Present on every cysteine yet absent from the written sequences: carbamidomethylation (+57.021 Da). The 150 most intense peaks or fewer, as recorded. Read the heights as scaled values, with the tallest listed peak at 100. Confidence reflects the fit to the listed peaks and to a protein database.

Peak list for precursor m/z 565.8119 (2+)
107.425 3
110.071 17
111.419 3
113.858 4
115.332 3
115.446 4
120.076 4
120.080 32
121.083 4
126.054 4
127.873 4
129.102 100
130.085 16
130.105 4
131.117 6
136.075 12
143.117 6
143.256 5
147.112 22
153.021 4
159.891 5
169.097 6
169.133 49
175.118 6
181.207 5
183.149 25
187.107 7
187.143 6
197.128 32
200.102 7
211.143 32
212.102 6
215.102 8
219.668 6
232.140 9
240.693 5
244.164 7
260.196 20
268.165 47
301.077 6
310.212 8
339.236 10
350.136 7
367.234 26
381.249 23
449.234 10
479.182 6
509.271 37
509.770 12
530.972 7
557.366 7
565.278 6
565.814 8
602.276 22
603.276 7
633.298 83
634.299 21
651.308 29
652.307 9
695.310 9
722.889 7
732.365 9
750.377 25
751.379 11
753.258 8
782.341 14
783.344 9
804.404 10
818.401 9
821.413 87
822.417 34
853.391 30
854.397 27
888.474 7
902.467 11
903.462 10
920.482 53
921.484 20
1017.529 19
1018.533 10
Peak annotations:
ion	m/z
y1	147.112
y4	449.234
y5	651.308
y6	750.377
y7	821.413
y8	920.482
y9	1017.529
y9^2+	509.271
b2	211.143
b3	310.212
b4	381.249
y1-H2O	129.102
y1-NH3	130.085
y5-H2O	633.298
y6-H2O	732.365
y8-H2O	902.467
a2	183.149
p^2+	565.814
internal PV-CO	169.133
internal PV	197.128
internal PVA	268.165
internal PVAV	367.234
y1-H2O 13C	130.105
y9^2+ 13C	509.770
y5-H2O 13C	634.299
y5 13C	652.307
y6 13C	751.379
y7 13C	822.417
y8 13C	921.484
y9 13C	1018.533
Call: LPVAVW[Oxidation]NTSK (prob. 90%)
Molecular formula: C52H83N13O15
Calculated monoisotopic mass: 1129.6132 Da
Mass error: -3.5 ppm
Explained intensity: 67%
Bond coverage: 7 of 9
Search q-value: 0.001
Protein: beta-N-acetylhexosaminidase (Fjoh_4808, A5FAG5)
Position in protein: 596-605
Species: Flavobacterium johnsoniae
Observed mass: 1129.609 Da
Stretches of unproven order: N7-S9

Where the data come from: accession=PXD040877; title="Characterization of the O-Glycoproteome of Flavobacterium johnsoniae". The sample analysed here came from Flavobacterium johnsoniae UW101. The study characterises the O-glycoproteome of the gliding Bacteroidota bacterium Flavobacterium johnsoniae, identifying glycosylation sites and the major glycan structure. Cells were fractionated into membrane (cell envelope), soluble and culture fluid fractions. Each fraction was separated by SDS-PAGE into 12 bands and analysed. Sample details: strain: UW101; extract: SDS-PAGE gel bands, trypsin digest. Proteolysis: trypsin. The data come from Orbitrap Fusion Lumos.